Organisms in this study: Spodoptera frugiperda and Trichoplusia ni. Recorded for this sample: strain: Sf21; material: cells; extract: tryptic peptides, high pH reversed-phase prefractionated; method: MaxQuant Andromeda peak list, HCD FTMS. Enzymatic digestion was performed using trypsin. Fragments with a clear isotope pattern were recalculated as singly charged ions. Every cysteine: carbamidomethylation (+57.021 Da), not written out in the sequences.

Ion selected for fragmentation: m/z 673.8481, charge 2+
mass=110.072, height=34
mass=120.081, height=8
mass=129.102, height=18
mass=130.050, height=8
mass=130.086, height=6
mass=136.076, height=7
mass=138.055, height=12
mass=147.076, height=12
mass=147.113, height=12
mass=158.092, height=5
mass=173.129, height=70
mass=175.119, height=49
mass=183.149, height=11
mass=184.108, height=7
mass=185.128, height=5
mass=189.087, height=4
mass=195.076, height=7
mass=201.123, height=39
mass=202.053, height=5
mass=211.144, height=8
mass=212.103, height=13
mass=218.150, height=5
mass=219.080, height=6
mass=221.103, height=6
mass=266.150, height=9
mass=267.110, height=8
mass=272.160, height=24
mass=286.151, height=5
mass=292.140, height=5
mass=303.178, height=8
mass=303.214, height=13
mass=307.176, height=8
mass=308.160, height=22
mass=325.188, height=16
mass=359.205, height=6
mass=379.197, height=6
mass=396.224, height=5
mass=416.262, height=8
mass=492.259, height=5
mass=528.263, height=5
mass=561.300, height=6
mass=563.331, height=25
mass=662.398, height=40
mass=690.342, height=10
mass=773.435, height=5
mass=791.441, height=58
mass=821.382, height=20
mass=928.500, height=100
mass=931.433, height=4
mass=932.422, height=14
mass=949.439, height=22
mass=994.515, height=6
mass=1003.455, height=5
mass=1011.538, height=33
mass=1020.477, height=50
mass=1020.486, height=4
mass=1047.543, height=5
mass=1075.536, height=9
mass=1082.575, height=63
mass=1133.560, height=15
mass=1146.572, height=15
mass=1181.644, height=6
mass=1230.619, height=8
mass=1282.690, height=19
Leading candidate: TVAM(ox)HEVFLQR, 99%
Calculated monoisotopic mass: 1345.6813 Da
Mass error: +0.3 ppm
Intensity explained: 60%
Bonds covered: 9 of 10
Measured neutral mass: 1345.682 Da
Residues the ladder does not order: T1-V2
Interpreted peaks:
175.119: y1 +R
303.178: y2 +Q
416.262: y3 +L
563.331: y4 +F
662.398: y5 +V
791.441: y6 +E
396.224: y6 2+
928.500: y7 +H
1075.536: y8 +M(ox)
1146.572: y9 +A
201.123: b2 +TV
272.160: b3 +A
931.433: b8
158.092: y1-NH3
286.151: y2-NH3
773.435: y6-H2O
1011.538: y8-CH4SO
1082.575: y9-CH4SO
1181.644: y10-CH4SO
492.259: b5-CH4SO
173.129: a2
219.080: internal-AM(ox)
267.110: internal-HE
110.072: imm(H)
120.081: imm(F)